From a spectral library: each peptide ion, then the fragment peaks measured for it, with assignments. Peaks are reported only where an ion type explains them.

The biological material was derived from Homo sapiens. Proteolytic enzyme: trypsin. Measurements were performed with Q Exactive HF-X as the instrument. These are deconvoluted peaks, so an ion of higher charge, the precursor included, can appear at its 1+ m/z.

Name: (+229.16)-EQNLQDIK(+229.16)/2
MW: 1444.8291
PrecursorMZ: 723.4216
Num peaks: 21
230.171 682 whole tag
331.219 144 a1
359.214 273 b1
376.277 278 y1
459.278 46 a2
487.273 167 b2
489.361 476 y2
573.321 47 a3
601.317 207 b3
604.389 120 y3
686.406 79 a4
714.400 115 b4
732.448 108 y4
842.460 128 b5
845.532 69 y5
940.461 42 b6-17
957.487 433 b6
959.576 64 y6
1070.567 82 b7
1087.635 39 y7
1445.842 999 p
Conf.: very high, 99%

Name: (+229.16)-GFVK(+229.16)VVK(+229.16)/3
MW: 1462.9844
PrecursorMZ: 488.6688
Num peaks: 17
120.081 80 imm F
230.171 999 whole tag
287.192 173 b1
376.276 477 y1
406.266 112 a2
434.261 250 b2
475.345 342 y2
505.334 111 a3
533.330 185 b3
574.414 257 y3
890.588 301 b4
931.671 217 y4
961.661 151 a5
989.657 305 b5
1030.741 145 y5
1088.725 162 b6
1177.808 88 y6
Conf.: very high, 99%

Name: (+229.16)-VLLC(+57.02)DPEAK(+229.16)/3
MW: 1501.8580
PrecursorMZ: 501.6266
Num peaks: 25
102.055 39 imm E
133.043 219 imm C(cam)
185.093 49 int(DP-28)
199.108 221 int(PE-28)
213.087 27 int(DP)
227.103 171 int(PE)
230.171 592 whole tag
248.071 29 int(C(+57.02)D-28)
276.066 77 int(C(+57.02)D)
298.141 34 int(PEA)
301.245 196 a1
329.240 579 b1
376.277 446 y1
414.329 69 a2
442.324 999 b2
447.314 861 y2
527.413 58 a3
555.408 450 b3
558.346 165 y3-18
576.357 440 y3
655.399 65 y4-18
673.410 464 y4
687.444 50 a4
715.440 72 b4
830.467 418 b5
Conf.: very high, 99%

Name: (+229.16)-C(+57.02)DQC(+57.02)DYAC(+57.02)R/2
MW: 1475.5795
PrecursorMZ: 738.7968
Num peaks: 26
112.087 96 imm R-17
133.043 225 imm C(cam)
136.076 340 imm Y
158.093 140 y1-17
175.119 522 y1
230.171 450 whole tag
232.076 87 int(AC(+57.02))
276.065 88 int(C(+57.02)D)
318.124 306 y2-17
335.151 82 y2
362.207 173 a1
389.161 86 y3-17
390.202 150 b1
406.188 60 y3
505.229 524 b2
569.252 904 y4
633.289 205 b3
844.310 66 y6
908.347 885 b5
955.341 74 y7-17
972.369 312 y7
1043.414 113 a6
1071.412 175 b6
1087.395 123 y8
1142.446 89 b7
1476.591 999 p
Conf.: very high, 99%

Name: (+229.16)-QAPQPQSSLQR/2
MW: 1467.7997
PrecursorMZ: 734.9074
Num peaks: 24
101.071 47 imm Q
112.087 27 imm R-17
175.119 225 y1
198.124 32 int(PQ-28)
226.119 167 int(PQ)
230.171 404 whole tag
286.152 58 y2-17
295.141 32 int(PQS-18)
313.151 54 int(PQS)
330.234 250 a1
358.229 620 b1
401.272 129 a2
429.267 431 b2
590.327 45 y5
626.384 80 a4
641.326 30 int(PQSSLQ)
654.378 321 b4
798.412 74 y7-17
815.439 221 y7
879.492 28 b6
1023.525 36 y9-17
1040.551 470 y9
1111.588 252 y10
1468.810 999 p
Conf.: very high, 99%